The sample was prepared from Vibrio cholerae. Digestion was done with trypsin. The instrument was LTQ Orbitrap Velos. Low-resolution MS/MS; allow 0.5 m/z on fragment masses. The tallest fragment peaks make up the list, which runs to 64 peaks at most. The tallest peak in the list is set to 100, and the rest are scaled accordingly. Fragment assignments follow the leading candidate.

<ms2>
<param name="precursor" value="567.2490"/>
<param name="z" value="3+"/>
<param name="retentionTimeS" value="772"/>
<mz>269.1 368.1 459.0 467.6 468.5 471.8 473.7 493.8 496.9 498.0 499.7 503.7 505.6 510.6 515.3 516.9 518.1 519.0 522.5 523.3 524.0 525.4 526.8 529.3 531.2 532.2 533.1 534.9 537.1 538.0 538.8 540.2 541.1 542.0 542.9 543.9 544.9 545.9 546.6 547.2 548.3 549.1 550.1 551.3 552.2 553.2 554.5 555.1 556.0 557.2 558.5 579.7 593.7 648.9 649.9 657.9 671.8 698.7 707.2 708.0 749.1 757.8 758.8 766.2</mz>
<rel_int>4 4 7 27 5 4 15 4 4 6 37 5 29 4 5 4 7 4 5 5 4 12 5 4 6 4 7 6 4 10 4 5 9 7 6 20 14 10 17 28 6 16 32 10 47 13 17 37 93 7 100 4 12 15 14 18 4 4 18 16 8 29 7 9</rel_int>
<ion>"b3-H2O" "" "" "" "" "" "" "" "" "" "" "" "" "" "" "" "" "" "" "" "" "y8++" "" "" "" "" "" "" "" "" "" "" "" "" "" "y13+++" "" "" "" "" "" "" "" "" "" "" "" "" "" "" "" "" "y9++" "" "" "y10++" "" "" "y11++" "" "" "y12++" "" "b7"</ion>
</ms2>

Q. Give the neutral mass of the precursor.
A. 1698.725 Da = 3 × (m/z − 1.00728).

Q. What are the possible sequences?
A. ANTVQHDANNHC[+57.0215]YR (prob. 0.99)

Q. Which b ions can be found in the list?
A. b7.

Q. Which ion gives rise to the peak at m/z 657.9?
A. m/z 657.9 is y10++: the last 10 residues (QHDANNHCYR), charge 2+.